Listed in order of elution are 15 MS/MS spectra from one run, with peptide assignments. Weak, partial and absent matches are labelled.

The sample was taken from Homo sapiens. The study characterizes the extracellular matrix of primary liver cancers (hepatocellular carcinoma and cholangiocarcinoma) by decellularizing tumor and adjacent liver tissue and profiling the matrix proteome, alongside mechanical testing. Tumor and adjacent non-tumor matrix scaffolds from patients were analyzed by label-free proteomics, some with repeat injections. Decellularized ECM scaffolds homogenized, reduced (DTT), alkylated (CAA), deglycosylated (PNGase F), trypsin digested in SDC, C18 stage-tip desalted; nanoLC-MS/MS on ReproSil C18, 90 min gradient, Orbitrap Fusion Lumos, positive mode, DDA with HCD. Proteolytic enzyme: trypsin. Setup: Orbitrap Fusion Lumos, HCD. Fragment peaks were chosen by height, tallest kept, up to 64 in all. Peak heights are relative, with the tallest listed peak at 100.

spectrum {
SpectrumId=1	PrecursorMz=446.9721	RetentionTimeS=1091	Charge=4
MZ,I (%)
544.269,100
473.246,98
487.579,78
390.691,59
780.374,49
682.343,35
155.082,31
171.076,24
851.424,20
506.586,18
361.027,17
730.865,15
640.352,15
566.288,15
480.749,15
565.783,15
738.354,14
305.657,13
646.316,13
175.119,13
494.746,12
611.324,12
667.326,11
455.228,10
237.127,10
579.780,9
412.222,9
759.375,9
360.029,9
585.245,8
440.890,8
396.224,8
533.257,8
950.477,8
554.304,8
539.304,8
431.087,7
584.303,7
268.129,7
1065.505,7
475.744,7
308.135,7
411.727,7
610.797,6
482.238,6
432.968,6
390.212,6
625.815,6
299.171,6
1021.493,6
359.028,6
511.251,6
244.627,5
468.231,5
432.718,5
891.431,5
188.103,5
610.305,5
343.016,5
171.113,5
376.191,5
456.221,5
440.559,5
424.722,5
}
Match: GPP(ox)GPP(ox)GKDGLP(ox)GHP(ox)GQR, probability 65%
Interpreted peaks: 155.082 -> b_2 | 171.076 -> int. P(ox)G | 171.113 -> int. GL | 175.119 -> y_1 | 237.127 -> y_4^2+ | 268.129 -> b_3 | 299.171 -> int. P(ox)GK | 305.657 -> y_5^2+ | 308.135 -> int. P(ox)GH | 390.691 -> y_7^2+ | 396.224 -> int. PP(ox)GK | 432.718 -> y_17^4+ | 432.968 -> y_17^4+ 13C | 455.228 -> y_13^3+ | 456.221 -> y_4-17 | 473.246 -> y_4 | 475.744 -> y_9^2+ | 487.579 -> y_14^3+ | 506.586 -> y_15^3+ | 511.251 -> int. PP(ox)GKD | 533.257 -> y_10^2+ | 544.269 -> y_16^3+ | 579.780 -> b_13-17^2+ | 584.303 -> int. P(ox)GKDGL | 610.305 -> y_5 | 625.815 -> y_12^2+ | 667.326 -> y_6 | 682.343 -> y_13^2+ | 730.865 -> y_14^2+ | 759.375 -> y_15^2+ | 780.374 -> y_7 | 950.477 -> y_9 | 1065.505 -> y_10

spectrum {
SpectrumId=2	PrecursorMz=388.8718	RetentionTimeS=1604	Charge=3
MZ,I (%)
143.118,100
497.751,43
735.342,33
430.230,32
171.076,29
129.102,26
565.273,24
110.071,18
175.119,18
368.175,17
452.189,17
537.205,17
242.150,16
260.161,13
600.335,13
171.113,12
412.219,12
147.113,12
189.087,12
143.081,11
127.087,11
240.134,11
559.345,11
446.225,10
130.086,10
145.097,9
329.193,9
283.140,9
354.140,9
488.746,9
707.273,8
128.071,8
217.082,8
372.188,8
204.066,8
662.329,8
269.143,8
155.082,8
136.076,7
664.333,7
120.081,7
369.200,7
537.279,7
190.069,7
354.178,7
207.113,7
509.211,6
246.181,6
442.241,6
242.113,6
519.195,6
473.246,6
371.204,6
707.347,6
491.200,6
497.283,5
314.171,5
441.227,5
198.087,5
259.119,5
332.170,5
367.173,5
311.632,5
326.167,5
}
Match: GIP(ox)GSHGLP(ox)GP(ox)K, probability 75%
Interpreted peaks: 110.071 -> imm(H) | 129.102 -> y_1-18 | 130.086 -> y_1-17 | 143.118 -> a_2 | 147.113 -> y_1 | 171.113 -> b_2 | 242.150 -> y_2-18 | 260.161 -> y_2 | 283.140 -> b_6^2+ | 332.170 -> y_10^3+ | 369.200 -> y_7^2+ | 412.219 -> y_4-18 | 430.230 -> y_4 | 441.227 -> y_9^2+ | 452.189 -> int. P(ox)GSHG | 488.746 -> y_10-18^2+ | 497.751 -> y_10^2+ | 537.279 -> a_6 | 565.273 -> b_6 | 600.335 -> y_6

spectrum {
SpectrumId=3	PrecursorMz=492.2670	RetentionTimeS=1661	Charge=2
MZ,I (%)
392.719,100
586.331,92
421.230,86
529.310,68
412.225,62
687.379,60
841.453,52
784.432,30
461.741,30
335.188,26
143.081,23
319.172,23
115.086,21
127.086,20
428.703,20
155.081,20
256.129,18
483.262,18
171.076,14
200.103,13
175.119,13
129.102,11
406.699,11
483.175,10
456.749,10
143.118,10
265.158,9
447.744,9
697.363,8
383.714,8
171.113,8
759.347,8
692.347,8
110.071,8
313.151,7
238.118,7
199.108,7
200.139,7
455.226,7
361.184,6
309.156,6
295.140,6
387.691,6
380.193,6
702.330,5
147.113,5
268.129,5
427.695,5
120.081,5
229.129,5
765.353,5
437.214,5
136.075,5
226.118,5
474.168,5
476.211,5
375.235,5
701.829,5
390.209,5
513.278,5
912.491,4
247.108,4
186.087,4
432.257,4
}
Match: AAGPTGPIGSR, probability 99%
Protein match: Collagen alpha-2(I) chain (COL1A2, P08123) | Location: 599-609 | Organism: Homo sapiens
Interpreted peaks: 115.086 -> a_2 | 127.086 -> int. GP-28 | 143.081 -> b_2 | 143.118 -> int. IG-28 | 155.081 -> int. GP | 171.113 -> int. IG | 175.119 -> y_1 | 199.108 -> int. PT | 200.103 -> b_3 | 226.118 -> int. AGP | 238.118 -> int. GPT-18 | 256.129 -> int. GPT | 265.158 -> y_5^2+ | 313.151 -> int. GPTG | 319.172 -> y_3 | 335.188 -> y_7-18^2+ | 380.193 -> b_5-18 | 383.714 -> y_8-18^2+ | 392.719 -> y_8^2+ | 412.225 -> y_9-18^2+ | 421.230 -> y_9^2+ | 432.257 -> y_4 | 437.214 -> b_6-18 | 447.744 -> y_10-18^2+ | 455.226 -> b_6 | 456.749 -> y_10^2+ | 483.262 -> precursor-18^2+ | 529.310 -> y_5 | 586.331 -> y_6 | 687.379 -> y_7 | 784.432 -> y_8 | 841.453 -> y_9 | 912.491 -> y_10

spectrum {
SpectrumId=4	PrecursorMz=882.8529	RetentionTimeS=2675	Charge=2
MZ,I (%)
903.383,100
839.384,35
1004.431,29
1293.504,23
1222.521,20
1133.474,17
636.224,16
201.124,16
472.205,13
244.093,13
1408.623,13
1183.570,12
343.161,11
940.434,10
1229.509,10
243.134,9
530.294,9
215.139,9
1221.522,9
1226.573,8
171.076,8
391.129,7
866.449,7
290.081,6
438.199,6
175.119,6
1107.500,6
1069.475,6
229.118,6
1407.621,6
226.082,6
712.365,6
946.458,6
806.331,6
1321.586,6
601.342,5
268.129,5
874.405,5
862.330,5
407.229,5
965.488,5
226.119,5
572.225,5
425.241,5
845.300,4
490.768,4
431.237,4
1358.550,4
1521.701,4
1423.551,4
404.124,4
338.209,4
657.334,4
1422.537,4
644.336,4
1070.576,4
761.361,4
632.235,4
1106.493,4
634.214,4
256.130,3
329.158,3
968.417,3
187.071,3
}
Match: DINEC(cam)ETPGIC(cam)M(ox)N(-nh3)GR, probability 75%
Interpreted peaks: 175.119 -> y_1 | 201.124 -> a_2 | 226.082 -> int. NE-18 | 229.118 -> b_2 | 244.093 -> int. NE | 256.130 -> int. TPG | 290.081 -> int. EC(cam) | 329.158 -> y_3 | 343.161 -> b_3 | 391.129 -> int. C(cam)ET | 404.124 -> int. NEC(cam) | 472.205 -> b_4 | 572.225 -> y_5-64 | 632.235 -> b_5 | 636.224 -> y_5 | 806.331 -> y_7 | 839.384 -> y_8-64 | 845.300 -> b_7-17 | 862.330 -> b_7 | 903.383 -> y_8 | 940.434 -> y_9-64 | 1004.431 -> y_9 | 1069.475 -> y_10-64 | 1133.474 -> y_10 | 1229.509 -> y_11-64 | 1293.504 -> y_11 | 1358.550 -> y_12-64 | 1422.537 -> y_12 | 1423.551 -> y_12 13C

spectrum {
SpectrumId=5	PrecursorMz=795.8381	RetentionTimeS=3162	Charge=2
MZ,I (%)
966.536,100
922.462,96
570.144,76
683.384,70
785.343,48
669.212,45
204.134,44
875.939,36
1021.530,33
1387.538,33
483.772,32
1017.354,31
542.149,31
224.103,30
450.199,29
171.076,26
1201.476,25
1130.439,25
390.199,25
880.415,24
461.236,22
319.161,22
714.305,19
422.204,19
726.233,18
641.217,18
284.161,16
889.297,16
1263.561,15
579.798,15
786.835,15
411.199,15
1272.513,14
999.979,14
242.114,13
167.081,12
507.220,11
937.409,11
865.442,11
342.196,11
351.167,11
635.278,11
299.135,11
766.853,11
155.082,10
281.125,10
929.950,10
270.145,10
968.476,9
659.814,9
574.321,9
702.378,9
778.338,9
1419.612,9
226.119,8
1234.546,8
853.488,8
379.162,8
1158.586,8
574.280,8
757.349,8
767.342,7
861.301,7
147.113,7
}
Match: C(pyrocam)EC(cam)HVGYQLAADGK, probability 75%
Interpreted peaks: 147.113 -> y_1 | 204.134 -> y_2 | 319.161 -> y_3 | 390.199 -> y_4 | 461.236 -> y_5 | 542.149 -> a_4 | 570.144 -> b_4 | 574.321 -> y_6 | 579.798 -> y_11^2+ | 641.217 -> a_5 | 659.814 -> y_12^2+ | 669.212 -> b_5 | 702.378 -> y_7 | 726.233 -> b_6 | 786.835 -> precursor-18^2+ | 861.301 -> a_7 | 865.442 -> y_8 | 889.297 -> b_7 | 922.462 -> y_9 | 1017.354 -> b_8 | 1021.530 -> y_10 | 1130.439 -> b_9 | 1158.586 -> y_11 | 1201.476 -> b_10 | 1272.513 -> b_11 | 1387.538 -> b_12

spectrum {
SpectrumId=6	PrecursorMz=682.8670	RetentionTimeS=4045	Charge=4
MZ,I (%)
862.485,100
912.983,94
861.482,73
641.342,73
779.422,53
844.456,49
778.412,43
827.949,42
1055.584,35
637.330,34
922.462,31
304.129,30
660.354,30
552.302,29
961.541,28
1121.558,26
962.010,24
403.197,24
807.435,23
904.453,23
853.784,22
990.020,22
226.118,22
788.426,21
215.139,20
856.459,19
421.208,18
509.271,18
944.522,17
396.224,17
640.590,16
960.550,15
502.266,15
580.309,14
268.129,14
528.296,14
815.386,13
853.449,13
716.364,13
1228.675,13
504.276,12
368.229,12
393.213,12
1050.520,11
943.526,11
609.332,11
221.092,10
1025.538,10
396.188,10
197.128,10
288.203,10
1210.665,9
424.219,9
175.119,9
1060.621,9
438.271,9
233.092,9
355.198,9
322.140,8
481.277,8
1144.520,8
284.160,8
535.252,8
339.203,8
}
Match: GLPGAP(ox)GIAGPP(ox)GPP(ox)GFGKP(ox)GLP(ox)GLKGER, probability 30%; GLP(ox)GAPGIAGPP(ox)GPP(ox)GFGKP(ox)GLP(ox)GLKGER, probability 5%
Interpreted peaks under the best match: 175.119 -> y_1 | 226.118 -> int. PGA | 268.129 -> int. GPP(ox) | 284.160 -> int. P(ox)GI | 339.203 -> int. LPGA | 355.198 -> int. AP(ox)GI | 368.229 -> a_5 | 396.188 -> int. PGAP(ox)G | 396.224 -> b_5 | 481.277 -> a_6 | 509.271 -> b_6 | 528.296 -> y_10^2+ | 535.252 -> int. PP(ox)GPP(ox)G | 552.302 -> y_16^3+ | 641.342 -> y_19^3+ | 660.354 -> y_20^3+ | 778.412 -> y_24^3+ | 779.422 -> y_15^2+ | 807.435 -> b_10 | 827.949 -> y_16^2+ | 853.449 -> y_27^3+ | 853.784 -> y_27^3+ 13C | 856.459 -> y_17^2+ | 912.983 -> y_18^2+ | 922.462 -> b_21^2+ | 990.020 -> y_20^2+ | 1025.538 -> y_21^2+ | 1055.584 -> y_10

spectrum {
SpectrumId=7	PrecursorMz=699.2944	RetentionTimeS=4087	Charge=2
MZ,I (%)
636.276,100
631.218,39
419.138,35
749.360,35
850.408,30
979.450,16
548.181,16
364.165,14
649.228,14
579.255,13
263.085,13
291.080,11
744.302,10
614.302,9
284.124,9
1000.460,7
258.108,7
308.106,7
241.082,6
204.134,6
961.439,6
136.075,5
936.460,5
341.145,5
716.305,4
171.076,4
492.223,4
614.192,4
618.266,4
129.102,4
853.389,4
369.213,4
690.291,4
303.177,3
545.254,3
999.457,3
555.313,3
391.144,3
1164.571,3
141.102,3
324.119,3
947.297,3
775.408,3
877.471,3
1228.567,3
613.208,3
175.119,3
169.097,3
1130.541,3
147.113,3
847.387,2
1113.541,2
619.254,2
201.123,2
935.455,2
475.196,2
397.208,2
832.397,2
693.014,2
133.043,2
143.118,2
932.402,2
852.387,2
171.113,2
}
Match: C(cam)FQ(-nh3)ETIGSQC(cam)GK, probability 75%
Interpreted peaks: 129.102 -> y_1-18 | 133.043 -> a_1 | 143.118 -> int. IG-28 | 147.113 -> y_1 | 171.113 -> int. IG | 204.134 -> y_2 | 241.082 -> int. Q(-nh3)E | 308.106 -> b_2 | 364.165 -> y_3 | 391.144 -> a_3 | 419.138 -> b_3 | 475.196 -> y_4-17 | 492.223 -> y_4 | 548.181 -> b_4 | 579.255 -> y_5 | 618.266 -> y_6-18 | 619.254 -> y_6-17 | 631.218 -> b_5-18 | 636.276 -> y_6 | 649.228 -> b_5 | 690.291 -> precursor-18^2+ | 744.302 -> b_6-18 | 749.360 -> y_7 | 832.397 -> y_8-18 | 850.408 -> y_8 | 961.439 -> y_9-18 | 979.450 -> y_9

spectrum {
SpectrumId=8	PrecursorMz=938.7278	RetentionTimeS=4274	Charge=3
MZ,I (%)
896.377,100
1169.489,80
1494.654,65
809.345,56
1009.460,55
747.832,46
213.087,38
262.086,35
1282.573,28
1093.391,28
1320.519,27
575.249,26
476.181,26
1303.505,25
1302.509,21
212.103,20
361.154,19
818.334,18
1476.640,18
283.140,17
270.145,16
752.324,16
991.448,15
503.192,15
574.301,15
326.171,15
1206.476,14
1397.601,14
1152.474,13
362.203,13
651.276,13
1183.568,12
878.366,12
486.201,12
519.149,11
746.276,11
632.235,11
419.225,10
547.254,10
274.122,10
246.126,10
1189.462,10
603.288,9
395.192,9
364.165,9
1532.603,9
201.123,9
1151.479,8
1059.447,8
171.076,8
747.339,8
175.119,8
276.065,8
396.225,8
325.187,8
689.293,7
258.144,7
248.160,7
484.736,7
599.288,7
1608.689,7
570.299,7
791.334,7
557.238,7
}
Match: TC(cam)VDVNEC(cam)DLNPN(deam)IC(cam)LSGTC(cam)ENTK, probability 99%
Protein match: Fibrillin-1 (FBN1, P35555) | Location: 1277-1300 | Organism: Homo sapiens
Interpreted peaks: 201.123 -> int. LS | 212.103 -> int. NP | 213.087 -> int. PN(deam) | 246.126 -> y_4^2+ | 248.160 -> y_2 | 258.144 -> int. LSG | 262.086 -> b_2 | 274.122 -> int. IC(cam) | 276.065 -> int. C(cam)D | 325.187 -> int. LNP | 326.171 -> int. PN(deam)I | 361.154 -> b_3 | 362.203 -> y_3 | 476.181 -> b_4 | 486.201 -> int. PN(deam)IC(cam) | 503.192 -> int. VNEC(cam) | 519.149 -> int. NEC(cam)D | 547.254 -> a_5 | 557.238 -> b_5-18 | 575.249 -> b_5 | 599.288 -> int. PN(deam)IC(cam)L | 651.276 -> y_5 | 689.293 -> b_6 | 747.832 -> y_13^2+ | 752.324 -> y_6 | 791.334 -> y_7-18 | 809.345 -> y_7 | 818.334 -> b_7 | 878.366 -> y_8-18 | 896.377 -> y_8 | 991.448 -> y_9-18 | 1009.460 -> y_9 | 1093.391 -> b_9 | 1151.479 -> y_10-18 | 1152.474 -> y_10-17 | 1169.489 -> y_10 | 1206.476 -> b_10 | 1282.573 -> y_11 | 1302.509 -> b_11-18 | 1303.505 -> b_11-18 13C | 1320.519 -> b_11 | 1397.601 -> y_12 | 1476.640 -> y_13-18 | 1494.654 -> y_13 | 1532.603 -> b_13 | 1608.689 -> y_14

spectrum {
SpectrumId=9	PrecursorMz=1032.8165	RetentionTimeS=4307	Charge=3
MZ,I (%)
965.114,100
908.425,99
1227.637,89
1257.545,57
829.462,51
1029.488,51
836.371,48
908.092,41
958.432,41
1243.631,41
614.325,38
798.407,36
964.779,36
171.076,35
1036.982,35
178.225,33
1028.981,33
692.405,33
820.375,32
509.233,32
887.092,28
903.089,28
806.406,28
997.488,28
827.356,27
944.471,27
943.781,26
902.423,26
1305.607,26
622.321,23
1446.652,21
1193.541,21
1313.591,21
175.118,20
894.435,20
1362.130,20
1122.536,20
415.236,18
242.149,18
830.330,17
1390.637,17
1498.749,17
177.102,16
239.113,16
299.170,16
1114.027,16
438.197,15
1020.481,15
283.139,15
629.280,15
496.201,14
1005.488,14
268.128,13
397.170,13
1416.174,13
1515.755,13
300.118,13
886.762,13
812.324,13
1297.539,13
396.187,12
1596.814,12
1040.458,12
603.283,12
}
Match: GFP(ox)GP(ox)PGP(ox)DGLP(ox)GSM(ox)GPP(ox)GTPSVDHGFLVTR, probability 15%; GFP(ox)GPP(ox)GP(ox)DGLPGSM(ox)GP(ox)P(ox)GTPSVDHGFLVTR, probability 10%; GFP(ox)GP(ox)P(ox)GPDGLPGSM(ox)GP(ox)P(ox)GTPSVDHGFLVTR, probability 10%
Interpreted peaks under the best match: 175.118 -> y_1 | 177.102 -> a_2 | 268.128 -> int. GP(ox)P | 415.236 -> y_7^2+ | 438.197 -> int. P(ox)GP(ox)PG | 496.201 -> int. P(ox)PGP(ox)D | 614.325 -> y_11^2+ | 692.405 -> y_6 | 798.407 -> y_15^2+ | 829.462 -> y_7 | 944.471 -> y_8 | 964.779 -> y_29^3+ | 965.114 -> y_29^3+ 13C | 1020.481 -> y_20-17^2+ | 1028.981 -> y_20^2+ | 1029.488 -> y_20^2+ 13C | 1040.458 -> b_11 | 1114.027 -> y_22^2+ | 1227.637 -> y_11 | 1297.539 -> b_14 | 1446.652 -> y_29^2+ | 1498.749 -> y_14

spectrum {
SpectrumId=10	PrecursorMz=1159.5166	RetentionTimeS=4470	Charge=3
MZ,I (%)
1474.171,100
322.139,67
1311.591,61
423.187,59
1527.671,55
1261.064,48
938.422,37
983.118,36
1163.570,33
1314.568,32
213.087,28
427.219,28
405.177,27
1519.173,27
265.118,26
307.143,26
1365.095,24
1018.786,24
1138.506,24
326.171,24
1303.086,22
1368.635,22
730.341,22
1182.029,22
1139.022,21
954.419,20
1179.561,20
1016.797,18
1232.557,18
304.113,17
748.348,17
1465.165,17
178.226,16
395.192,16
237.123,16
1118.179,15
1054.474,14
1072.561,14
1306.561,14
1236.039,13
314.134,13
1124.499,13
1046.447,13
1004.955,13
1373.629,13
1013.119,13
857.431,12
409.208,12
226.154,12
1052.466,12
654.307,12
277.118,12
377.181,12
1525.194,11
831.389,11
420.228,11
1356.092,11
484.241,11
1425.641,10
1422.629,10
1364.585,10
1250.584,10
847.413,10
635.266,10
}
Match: TGYTPDITGTSC(cam)VDLNEC(cam)NQAP(ox)KPC(cam)NFIC(cam)K, probability 30%; TGYTPDITGTSC(cam)VDLNEC(cam)NQAPKP(ox)C(cam)NFIC(cam)K, probability 5%
Interpreted peaks under the best match: 307.143 -> y_2 | 314.134 -> int. TPD | 322.139 -> b_3 | 326.171 -> int. PDI | 395.192 -> a_4 | 405.177 -> b_4-18 | 420.228 -> y_3 | 423.187 -> b_4 | 427.219 -> int. TPDI | 484.241 -> int. PDITG | 635.266 -> b_6 | 730.341 -> b_7-18 | 748.348 -> b_7 | 831.389 -> b_8-18 | 938.422 -> y_7 | 1004.955 -> y_16^2+ | 1052.466 -> y_27^3+ | 1179.561 -> y_9 | 1314.568 -> y_22^2+ | 1356.092 -> y_23-18^2+ | 1365.095 -> y_23^2+ | 1527.671 -> y_26^2+

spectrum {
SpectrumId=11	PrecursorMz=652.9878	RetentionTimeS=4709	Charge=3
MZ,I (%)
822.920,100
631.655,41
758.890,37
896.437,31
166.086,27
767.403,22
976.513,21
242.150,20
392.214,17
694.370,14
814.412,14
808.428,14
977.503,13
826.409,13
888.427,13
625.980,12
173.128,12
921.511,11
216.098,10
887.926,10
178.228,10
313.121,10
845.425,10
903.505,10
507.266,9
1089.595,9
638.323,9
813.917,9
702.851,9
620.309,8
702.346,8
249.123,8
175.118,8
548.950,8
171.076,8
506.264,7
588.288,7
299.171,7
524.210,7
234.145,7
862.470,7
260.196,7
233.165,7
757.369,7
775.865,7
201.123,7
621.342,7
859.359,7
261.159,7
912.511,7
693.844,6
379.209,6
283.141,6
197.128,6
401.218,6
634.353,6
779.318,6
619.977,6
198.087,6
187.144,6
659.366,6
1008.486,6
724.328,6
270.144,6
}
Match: LQGAHLTSILSHEEQM(ox)F, probability 99%
Protein match: Versican core protein (VCAN, P13611) | Location: 3199-3215 | Organism: Homo sapiens
Interpreted peaks: 166.086 -> y_1 | 173.128 -> int. SI-28 | 201.123 -> int. SI | 242.150 -> b_2 | 249.123 -> y_2-64 | 299.171 -> b_3 | 313.121 -> y_2 | 379.209 -> int. GAHL | 507.266 -> b_5 | 524.210 -> int. HEEQ | 631.655 -> precursor-64^3+ | 694.370 -> b_13^2+ | 758.890 -> b_14^2+ | 808.428 -> b_8 | 813.917 -> b_15-18^2+ | 814.412 -> b_15-17^2+ | 822.920 -> b_15^2+ | 859.359 -> y_7-64 | 887.926 -> b_16-17^2+ | 888.427 -> b_16-17^2+ 13C | 896.437 -> b_16^2+ | 903.505 -> b_9-18 | 921.511 -> b_9

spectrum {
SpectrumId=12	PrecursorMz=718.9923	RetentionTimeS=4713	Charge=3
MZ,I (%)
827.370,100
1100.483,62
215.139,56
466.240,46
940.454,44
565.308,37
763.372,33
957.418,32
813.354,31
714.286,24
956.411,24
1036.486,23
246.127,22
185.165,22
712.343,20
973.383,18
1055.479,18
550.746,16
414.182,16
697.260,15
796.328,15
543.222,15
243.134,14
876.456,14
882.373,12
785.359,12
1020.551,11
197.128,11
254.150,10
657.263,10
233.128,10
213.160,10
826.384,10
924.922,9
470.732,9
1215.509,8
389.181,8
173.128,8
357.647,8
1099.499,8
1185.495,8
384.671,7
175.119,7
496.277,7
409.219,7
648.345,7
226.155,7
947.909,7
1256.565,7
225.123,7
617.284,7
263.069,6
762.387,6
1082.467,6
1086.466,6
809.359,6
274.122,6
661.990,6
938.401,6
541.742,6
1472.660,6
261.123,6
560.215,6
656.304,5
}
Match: EIPGVC(cam)ENGVC(cam)IN(deam)M(ox)VGSFR, probability 99%
Protein match: Fibrillin-1 (FBN1, P35555) | Location: 1772-1790 | Organism: Homo sapiens
Interpreted peaks: 175.119 -> y_1 | 215.139 -> a_2 | 225.123 -> b_2-18 | 243.134 -> b_2 | 246.127 -> int. C(cam)I-28 | 254.150 -> int. PGV | 263.069 -> int. N(deam)M(ox) | 274.122 -> int. C(cam)I | 409.219 -> y_3 | 414.182 -> int. PGVC(cam) | 466.240 -> y_4 | 470.732 -> y_8^2+ | 496.277 -> b_5 | 541.742 -> y_9-18^2+ | 543.222 -> int. PGVC(cam)E | 550.746 -> y_9^2+ | 565.308 -> y_5 | 648.345 -> y_6-64 | 656.304 -> b_6 | 657.263 -> int. PGVC(cam)EN | 712.343 -> y_6 | 763.372 -> y_7-64 | 809.359 -> y_7-18 | 827.370 -> y_7 | 876.456 -> y_8-64 | 882.373 -> b_8-17 | 938.401 -> b_9-18 | 940.454 -> y_8 | 947.909 -> y_17-18^2+ | 956.411 -> b_9 | 1036.486 -> y_9-64 | 1055.479 -> b_10 | 1082.467 -> y_9-18 | 1100.483 -> y_9 | 1215.509 -> b_11 | 1256.565 -> y_11

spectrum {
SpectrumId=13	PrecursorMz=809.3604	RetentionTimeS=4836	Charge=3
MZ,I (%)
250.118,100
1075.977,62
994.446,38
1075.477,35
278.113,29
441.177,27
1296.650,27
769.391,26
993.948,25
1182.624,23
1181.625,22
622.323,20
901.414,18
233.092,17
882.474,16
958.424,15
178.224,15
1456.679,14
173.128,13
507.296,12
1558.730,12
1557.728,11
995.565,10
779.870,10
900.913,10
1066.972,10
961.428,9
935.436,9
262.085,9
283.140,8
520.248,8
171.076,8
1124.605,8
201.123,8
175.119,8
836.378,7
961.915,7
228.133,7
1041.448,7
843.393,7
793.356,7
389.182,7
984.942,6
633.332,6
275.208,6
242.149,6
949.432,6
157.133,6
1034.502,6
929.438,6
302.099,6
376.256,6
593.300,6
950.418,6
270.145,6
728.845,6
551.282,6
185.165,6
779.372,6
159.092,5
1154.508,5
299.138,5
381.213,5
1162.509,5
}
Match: NYYADNQTC(cam)DGELLFN(deam)MTKK, probability 99%
Protein match: Fibrillin-1 (FBN1, P35555) | Location: 1698-1717 | Organism: Homo sapiens
Interpreted peaks: 250.118 -> a_2 | 262.085 -> int. TC(cam) | 275.208 -> y_2 | 278.113 -> b_2 | 302.099 -> int. DGE | 376.256 -> y_3 | 441.177 -> b_3 | 507.296 -> y_4 | 622.323 -> y_5 | 728.845 -> y_12^2+ | 769.391 -> y_6 | 779.372 -> y_13^2+ | 843.393 -> y_14^2+ | 882.474 -> y_7 | 984.942 -> y_17-17^2+ | 995.565 -> y_8 | 1124.605 -> y_9 | 1181.625 -> y_10 | 1182.624 -> y_10 13C | 1296.650 -> y_11 | 1456.679 -> y_12 | 1557.728 -> y_13 | 1558.730 -> y_13 13C

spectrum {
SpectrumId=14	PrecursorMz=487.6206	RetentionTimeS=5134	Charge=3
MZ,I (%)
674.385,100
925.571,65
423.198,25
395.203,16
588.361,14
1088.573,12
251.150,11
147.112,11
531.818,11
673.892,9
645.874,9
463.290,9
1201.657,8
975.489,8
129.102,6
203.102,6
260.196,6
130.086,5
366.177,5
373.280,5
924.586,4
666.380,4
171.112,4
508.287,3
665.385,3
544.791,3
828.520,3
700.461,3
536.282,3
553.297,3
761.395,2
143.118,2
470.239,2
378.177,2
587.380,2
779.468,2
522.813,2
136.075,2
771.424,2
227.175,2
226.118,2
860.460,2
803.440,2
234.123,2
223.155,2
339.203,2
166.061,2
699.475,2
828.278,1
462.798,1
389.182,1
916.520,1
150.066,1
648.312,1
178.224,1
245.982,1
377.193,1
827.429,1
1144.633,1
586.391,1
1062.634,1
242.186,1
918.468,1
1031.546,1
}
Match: IGDLHPQIVN(deam)LLK, probability 95%
Protein match: Collagen alpha-3(VI) chain (COL6A3, P12111) | Location: 1002-1014 | Organism: Homo sapiens
Interpreted peaks: 129.102 -> y_1-18 | 130.086 -> y_1-17 | 143.118 -> a_2 | 147.112 -> y_1 | 171.112 -> b_2 | 223.155 -> int. LH-28 | 226.118 -> int. PQ | 227.175 -> int. LL | 242.186 -> y_2-18 | 251.150 -> int. LH | 260.196 -> y_2 | 339.203 -> int. PQI | 366.177 -> int. DLH | 373.280 -> y_3 | 423.198 -> int. GDLH | 463.290 -> y_8^2+ | 508.287 -> a_5 | 531.818 -> y_9^2+ | 536.282 -> b_5 | 544.791 -> b_10^2+ | 553.297 -> int. PQIVN(deam) | 587.380 -> y_5 | 588.361 -> y_10^2+ | 645.874 -> y_11^2+ | 665.385 -> y_12-18^2+ | 666.380 -> int. PQIVN(deam)L | 674.385 -> y_12^2+ | 700.461 -> y_6 | 761.395 -> b_7 | 828.520 -> y_7 | 925.571 -> y_8 | 1062.634 -> y_9 | 1088.573 -> b_10 | 1201.657 -> b_11

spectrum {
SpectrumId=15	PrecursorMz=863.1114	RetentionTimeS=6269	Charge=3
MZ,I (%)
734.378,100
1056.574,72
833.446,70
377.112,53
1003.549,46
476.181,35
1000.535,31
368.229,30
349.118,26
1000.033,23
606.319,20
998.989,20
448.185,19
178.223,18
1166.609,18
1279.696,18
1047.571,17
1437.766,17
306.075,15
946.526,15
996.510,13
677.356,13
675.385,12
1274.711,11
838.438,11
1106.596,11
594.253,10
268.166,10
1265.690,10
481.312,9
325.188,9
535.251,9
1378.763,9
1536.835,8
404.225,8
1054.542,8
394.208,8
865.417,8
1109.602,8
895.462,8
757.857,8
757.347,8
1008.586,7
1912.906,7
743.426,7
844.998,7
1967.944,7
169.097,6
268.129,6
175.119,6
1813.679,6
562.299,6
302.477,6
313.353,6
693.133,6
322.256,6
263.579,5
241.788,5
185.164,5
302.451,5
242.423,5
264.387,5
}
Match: GC(triox)PAVLPIDHVYGTLGIVGATTTQR, probability 85%
Protein match: Periostin (POSTN, Q15063) | Location: 91-115 | Organism: Homo sapiens
Interpreted peaks: 169.097 -> int. PA | 175.119 -> y_1 | 268.166 -> int. PAV | 306.075 -> b_3 | 349.118 -> a_4 | 377.112 -> b_4 | 404.225 -> y_3 | 448.185 -> a_5 | 476.181 -> b_5 | 562.299 -> int. PIDHV | 606.319 -> y_5 | 677.356 -> y_6 | 734.378 -> y_7 | 833.446 -> y_8 | 946.526 -> y_9 | 1000.033 -> y_19^2+ | 1000.535 -> y_19^2+ 13C | 1003.549 -> y_10 | 1047.571 -> y_20-18^2+ | 1056.574 -> y_20^2+ | 1274.711 -> y_13 | 1437.766 -> y_14 | 1536.835 -> y_15